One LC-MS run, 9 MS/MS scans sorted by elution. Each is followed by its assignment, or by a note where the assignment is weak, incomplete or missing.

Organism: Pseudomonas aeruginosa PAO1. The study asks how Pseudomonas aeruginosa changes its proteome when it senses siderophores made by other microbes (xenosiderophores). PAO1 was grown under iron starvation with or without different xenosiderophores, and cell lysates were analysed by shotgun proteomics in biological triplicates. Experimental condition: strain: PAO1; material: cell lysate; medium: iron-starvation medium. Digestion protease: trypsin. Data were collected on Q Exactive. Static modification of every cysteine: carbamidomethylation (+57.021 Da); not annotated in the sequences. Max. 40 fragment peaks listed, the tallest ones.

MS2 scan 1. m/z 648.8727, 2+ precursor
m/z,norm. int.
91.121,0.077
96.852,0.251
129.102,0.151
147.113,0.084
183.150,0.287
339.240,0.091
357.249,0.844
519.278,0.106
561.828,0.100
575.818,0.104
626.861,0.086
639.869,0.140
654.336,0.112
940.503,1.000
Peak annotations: 147.113: y1 | 357.249: y3 | 654.336: b6 | 940.503: b9 | 519.278: b10^2+ | 575.818: b11^2+ | 129.102: y1-18 | 339.240: y3-18 | 639.869: parent-18^2+
Interpretation: TGRNPQTGKPIK - high

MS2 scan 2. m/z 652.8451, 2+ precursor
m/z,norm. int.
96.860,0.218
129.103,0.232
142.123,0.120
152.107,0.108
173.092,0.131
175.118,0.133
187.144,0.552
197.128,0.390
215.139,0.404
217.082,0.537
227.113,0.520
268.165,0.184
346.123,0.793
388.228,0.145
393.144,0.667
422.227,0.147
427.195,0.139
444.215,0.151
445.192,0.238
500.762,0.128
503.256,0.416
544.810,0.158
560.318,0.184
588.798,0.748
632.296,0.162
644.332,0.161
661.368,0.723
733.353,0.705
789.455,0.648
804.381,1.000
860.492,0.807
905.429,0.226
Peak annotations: 560.318: y5 | 661.368: y6 | 789.455: y7 | 860.492: y8 | 544.810: y10^2+ | 217.082: b2 | 346.123: b3 | 445.192: b4 | 644.332: b6 | 129.103: y1-18
Interpretation: TDEVAKTAEGRK - very high

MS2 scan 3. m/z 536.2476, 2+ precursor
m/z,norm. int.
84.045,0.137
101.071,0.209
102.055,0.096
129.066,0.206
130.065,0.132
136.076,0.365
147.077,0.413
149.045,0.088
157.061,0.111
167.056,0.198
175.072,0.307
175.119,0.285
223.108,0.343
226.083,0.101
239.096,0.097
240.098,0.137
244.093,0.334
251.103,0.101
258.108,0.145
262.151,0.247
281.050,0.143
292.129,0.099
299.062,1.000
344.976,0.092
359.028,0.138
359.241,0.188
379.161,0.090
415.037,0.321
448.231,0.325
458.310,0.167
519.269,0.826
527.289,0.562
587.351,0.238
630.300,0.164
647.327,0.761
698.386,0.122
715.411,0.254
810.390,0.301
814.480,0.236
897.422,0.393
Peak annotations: 175.119: y1 | 262.151: y2 | 448.231: y3 | 519.269: y4 | 647.327: y5 | 810.390: y6 | 897.422: y7 | 175.072: b2 | 630.300: y5-17 | 157.061: b2-18 | 244.093: b3-18 | 147.077: a2 | 223.108: internal SY-28 | 251.103: internal SY | 292.129: internal YQ | 379.161: internal SYQ | 84.045: imm Q-17 | 101.071: imm Q | 136.076: imm Y
Interpretation: SSSYQAWSR - very high

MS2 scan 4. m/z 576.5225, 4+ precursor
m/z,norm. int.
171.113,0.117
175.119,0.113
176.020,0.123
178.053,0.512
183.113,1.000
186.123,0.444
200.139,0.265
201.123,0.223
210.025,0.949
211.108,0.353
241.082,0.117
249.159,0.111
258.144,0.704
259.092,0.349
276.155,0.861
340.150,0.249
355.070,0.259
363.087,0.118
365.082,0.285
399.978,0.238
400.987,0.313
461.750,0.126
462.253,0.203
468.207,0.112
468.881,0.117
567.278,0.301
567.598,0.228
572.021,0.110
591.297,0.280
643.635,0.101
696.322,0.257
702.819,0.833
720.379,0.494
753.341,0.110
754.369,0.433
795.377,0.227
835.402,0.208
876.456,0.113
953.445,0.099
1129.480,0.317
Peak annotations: 276.155: y2 | 591.297: y5 | 754.369: y6 | 702.819: y12^2+ | 468.881: y12^3+ | 795.377: y14^2+ | 258.144: y2-18 | 211.108: b2-17 | 340.150: b3-17 | 468.207: b4-18 | 567.278: b5-18 | 696.322: b6-18 | 753.341: b7-18 | 200.139: a2 | 572.021: parent-18^4+ | 183.113: internal SI-18 | 186.123: internal GK | 201.123: internal SI | 241.082: internal EE-18 | 259.092: internal EE
Interpretation: QVEEVEGKPTEEGHYSIDEK - high

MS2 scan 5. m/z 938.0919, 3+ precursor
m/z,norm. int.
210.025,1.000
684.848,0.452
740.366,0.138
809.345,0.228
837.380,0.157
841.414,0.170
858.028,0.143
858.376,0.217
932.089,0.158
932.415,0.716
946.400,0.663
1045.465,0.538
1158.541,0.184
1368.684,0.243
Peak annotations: 809.345: y7 | 946.400: y8 | 1045.465: y9 | 1158.541: y10 | 1368.684: y12 | 684.848: y12^2+ | 740.366: b6 | 837.380: b7-17 | 932.089: parent-18^3+ | 932.415: parent-17^3+
Interpretation: QIHDFVNECGDEPIIVHCQAGMSR - high

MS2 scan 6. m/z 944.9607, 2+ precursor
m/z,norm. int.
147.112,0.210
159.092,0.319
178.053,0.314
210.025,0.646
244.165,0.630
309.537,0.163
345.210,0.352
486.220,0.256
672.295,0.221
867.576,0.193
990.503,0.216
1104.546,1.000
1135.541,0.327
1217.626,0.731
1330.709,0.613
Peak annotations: 147.112: y1 | 244.165: y2 | 345.210: y3 | 990.503: y9 | 1104.546: y10 | 1217.626: y11 | 1330.709: y12 | 672.295: b6 | 159.092: imm W
Interpretation: WGDEALLNNQGQAFTPK - high

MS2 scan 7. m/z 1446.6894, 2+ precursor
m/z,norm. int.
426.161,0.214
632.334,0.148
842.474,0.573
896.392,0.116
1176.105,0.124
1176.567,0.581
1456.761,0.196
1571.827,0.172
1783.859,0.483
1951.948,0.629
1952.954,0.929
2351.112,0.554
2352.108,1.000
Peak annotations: 632.334: y6 | 842.474: y8 | 1456.761: y14 | 1783.859: y17 | 1951.948: y19 | 2351.112: y23 | 426.161: b5-17 | 1952.954: y19 isotope | 2352.108: y23 isotope
Interpretation: QAGDAVPSSQPAPDDWATGAQPLASDALR - low

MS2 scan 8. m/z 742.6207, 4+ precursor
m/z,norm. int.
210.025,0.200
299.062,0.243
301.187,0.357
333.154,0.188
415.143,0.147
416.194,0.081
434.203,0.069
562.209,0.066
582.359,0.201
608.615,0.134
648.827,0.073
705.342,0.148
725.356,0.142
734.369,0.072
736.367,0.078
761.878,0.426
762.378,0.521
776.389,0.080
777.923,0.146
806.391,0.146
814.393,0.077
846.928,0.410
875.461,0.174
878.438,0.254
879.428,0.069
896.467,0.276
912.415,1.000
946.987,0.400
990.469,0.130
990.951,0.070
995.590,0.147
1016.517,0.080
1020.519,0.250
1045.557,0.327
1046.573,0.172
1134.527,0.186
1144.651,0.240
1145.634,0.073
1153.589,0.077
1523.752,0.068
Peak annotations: 806.391: y8 | 1134.527: y11 | 705.342: y13^2+ | 912.415: y17^2+ | 608.615: y17^3+ | 990.469: y19^2+ | 776.389: b7 | 875.461: b8 | 1045.557: b10 | 1144.651: b11 | 301.187: y3-18 | 415.143: internal PSDD
Interpretation: YKGQGLEVLGVPSDDFKQEAADTAETAK - high

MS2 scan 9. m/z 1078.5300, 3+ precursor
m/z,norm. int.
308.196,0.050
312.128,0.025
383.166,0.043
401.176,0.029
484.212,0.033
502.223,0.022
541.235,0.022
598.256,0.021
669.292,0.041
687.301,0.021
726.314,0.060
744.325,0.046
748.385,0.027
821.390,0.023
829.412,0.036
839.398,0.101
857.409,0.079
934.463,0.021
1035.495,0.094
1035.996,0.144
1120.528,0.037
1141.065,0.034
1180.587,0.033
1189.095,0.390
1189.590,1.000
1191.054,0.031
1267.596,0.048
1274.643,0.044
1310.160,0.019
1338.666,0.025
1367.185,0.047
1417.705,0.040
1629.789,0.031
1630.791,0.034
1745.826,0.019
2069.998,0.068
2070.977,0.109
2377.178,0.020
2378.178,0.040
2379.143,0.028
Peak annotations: 934.463: y8 | 1120.528: y10 | 1267.596: y11 | 1629.789: y14 | 2069.998: y18 | 1035.495: y18^2+ | 2377.178: y21 | 1189.095: y21^2+ | 401.176: b6 | 502.223: b7 | 687.301: b10 | 744.325: b11 | 857.409: b12 | 1180.587: y21-17^2+ | 312.128: b5-18 | 383.166: b6-18 | 484.212: b7-18 | 541.235: b8-18 | 598.256: b9-18 | 669.292: b10-18 | 726.314: b11-18 | 839.398: b12-18 | 829.412: a12 | 308.196: internal IPP | 1035.996: y18^2+ isotope | 1189.590: y21^2+ isotope | 1630.791: y14 isotope | 2378.178: y21 isotope
Interpretation: SGGAGATGGAGIPPIPEVDFSKFGEVEEVAMTR - high